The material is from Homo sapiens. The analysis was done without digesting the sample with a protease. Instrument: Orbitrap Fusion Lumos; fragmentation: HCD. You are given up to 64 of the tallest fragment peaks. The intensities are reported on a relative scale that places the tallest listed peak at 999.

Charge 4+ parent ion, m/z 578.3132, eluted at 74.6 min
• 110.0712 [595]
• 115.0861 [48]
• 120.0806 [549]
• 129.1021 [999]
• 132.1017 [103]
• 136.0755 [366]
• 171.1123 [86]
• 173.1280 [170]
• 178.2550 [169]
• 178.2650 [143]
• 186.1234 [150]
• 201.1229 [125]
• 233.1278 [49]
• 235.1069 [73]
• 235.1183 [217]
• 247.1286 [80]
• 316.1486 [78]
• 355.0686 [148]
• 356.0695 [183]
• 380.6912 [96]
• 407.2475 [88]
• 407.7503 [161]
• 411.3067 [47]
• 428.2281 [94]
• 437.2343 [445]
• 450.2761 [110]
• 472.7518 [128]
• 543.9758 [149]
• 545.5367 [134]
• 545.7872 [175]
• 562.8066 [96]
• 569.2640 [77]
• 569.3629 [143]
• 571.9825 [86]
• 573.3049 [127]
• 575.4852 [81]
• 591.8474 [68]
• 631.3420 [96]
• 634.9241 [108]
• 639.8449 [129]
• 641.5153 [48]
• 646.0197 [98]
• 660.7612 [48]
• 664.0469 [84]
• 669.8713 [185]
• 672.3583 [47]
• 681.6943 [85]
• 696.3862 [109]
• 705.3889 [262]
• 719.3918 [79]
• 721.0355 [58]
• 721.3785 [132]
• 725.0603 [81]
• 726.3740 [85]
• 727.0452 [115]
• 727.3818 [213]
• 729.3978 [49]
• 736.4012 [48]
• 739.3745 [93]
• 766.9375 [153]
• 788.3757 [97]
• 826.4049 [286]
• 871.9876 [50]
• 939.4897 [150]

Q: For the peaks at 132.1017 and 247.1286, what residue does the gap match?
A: The two peaks differ by 115.0269; this matches aspartate (D), residue mass 115.0269.

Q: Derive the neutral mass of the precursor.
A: 2309.224 Da, the result of (m/z minus 1.00728) times 4.

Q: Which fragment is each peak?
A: imm H 110.0712, imm F 120.0806, y1 132.1017, imm Y 136.0755, b2 235.1183, y2 247.1286, y11++ 562.8066, y5 569.2640, b18+++ 646.0197, y13++ 669.8713, y14-H2O++ 696.3862, y14++ 705.3889, y20+++ 725.0603, b20+++ 727.0452, b20+++ 13C 727.3818, y7 739.3745, b6 788.3757, y8 826.4049, y9 939.4897

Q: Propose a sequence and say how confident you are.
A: HPYKDFIATLGKLSGLHGQDL, 99%

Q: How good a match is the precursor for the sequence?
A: Error +3.0 ppm vs. calculated m/z 578.3115.